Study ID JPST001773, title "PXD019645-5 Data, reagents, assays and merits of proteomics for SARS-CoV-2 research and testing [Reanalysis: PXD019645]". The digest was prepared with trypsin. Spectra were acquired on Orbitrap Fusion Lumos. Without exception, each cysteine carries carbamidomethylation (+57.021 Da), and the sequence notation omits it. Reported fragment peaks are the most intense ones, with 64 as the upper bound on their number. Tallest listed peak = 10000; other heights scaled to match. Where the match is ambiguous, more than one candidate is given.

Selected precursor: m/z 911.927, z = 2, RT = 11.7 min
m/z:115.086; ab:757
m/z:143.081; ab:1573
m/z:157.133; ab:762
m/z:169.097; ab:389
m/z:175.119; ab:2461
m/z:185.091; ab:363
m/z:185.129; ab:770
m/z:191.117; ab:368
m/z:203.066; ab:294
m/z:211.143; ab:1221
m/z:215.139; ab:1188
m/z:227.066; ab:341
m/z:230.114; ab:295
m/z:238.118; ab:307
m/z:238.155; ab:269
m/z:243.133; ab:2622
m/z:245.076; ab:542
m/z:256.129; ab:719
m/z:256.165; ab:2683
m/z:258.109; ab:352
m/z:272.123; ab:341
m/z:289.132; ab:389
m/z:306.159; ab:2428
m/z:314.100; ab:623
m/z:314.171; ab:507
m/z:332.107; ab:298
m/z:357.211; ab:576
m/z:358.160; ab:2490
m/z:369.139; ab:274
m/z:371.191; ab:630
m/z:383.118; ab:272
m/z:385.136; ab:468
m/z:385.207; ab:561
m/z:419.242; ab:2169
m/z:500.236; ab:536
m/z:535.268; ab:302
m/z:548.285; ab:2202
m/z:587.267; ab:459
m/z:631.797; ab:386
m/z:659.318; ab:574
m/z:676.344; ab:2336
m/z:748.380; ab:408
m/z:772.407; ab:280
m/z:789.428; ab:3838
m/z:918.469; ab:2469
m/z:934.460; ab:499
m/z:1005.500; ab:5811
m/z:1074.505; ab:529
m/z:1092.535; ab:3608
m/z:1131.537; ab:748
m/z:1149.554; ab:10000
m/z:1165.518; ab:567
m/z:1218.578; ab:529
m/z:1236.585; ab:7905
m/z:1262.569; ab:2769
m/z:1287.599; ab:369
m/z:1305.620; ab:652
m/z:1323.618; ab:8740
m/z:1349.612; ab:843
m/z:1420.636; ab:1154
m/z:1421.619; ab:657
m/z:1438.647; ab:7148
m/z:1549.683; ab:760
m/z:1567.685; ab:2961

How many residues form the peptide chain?
Length: 17 residues.

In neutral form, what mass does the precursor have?
Neutral mass: 1821.839 Da; formula: (m/z − 1.00728) × 2.

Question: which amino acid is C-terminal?
Arginine, symbol R.

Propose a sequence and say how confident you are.
* AALEDSSGSSELQEIMR (99%)

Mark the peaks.
1149.554 -> y10 | 1323.618 -> y12 | 1236.585 -> y11 | 1438.647 -> y13 | 1005.500 -> y8 | 789.428 -> y6 | 1092.535 -> y9 | 1567.685 -> y14 | 256.165 -> b3 | 243.133 -> internal-LE | 358.160 -> internal-LED | 918.469 -> y7 | 175.119 -> y1 | 306.159 -> y2 | 676.344 -> y5 | 548.285 -> y4 | 419.242 -> y3 | 143.081 -> b2 | 215.139 -> internal-LE-CO | 1420.636 -> y13-H2O | 185.129 -> internal-AL | 157.133 -> internal-AL-CO | 1549.683 -> y14-H2O | 115.086 -> a2 | 1131.537 -> y10-H2O | 1421.619 -> y13-NH3 | 1305.620 -> y12-H2O | 371.191 -> internal-ELQ | 314.100 -> internal-EDS-H2O | 357.211 -> a4 | 659.318 -> y5-NH3 | 385.207 -> b4 | 245.076 -> internal-ED | 500.236 -> b5 | 1218.578 -> y11-H2O | 314.171 -> internal-ALE | 587.267 -> b6 | 289.132 -> y2-NH3 | 258.109 -> internal-QE | 227.066 -> internal-ED-H2O | 332.107 -> internal-EDS | 230.114 -> internal-QE-CO | 203.066 -> internal-DS | 772.407 -> y6-NH3 | 238.155 -> b3-H2O

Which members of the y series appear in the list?
y1, y2, y3, y4, y5, y6, y7, y8, y9, y10, y11, y12, y13 and y14.